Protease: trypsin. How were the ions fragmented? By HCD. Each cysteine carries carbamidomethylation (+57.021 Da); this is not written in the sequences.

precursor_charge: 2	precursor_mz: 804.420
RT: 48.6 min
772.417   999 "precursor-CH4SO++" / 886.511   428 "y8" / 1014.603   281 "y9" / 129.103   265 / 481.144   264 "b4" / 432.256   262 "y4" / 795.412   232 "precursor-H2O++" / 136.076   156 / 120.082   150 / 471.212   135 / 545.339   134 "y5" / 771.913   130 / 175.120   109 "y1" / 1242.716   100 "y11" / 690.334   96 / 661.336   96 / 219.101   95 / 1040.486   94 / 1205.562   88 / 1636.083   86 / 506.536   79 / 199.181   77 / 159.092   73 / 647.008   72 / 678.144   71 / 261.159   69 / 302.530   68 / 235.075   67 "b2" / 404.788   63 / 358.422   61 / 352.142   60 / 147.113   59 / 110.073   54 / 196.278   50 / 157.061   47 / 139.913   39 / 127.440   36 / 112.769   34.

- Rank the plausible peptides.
  M[+15.9949]SMDLKNNLLGSLR - 90% / MSM[+15.9949]DLKNNLLGSLR - 10%
Positional isomers that this scan does not fully resolve.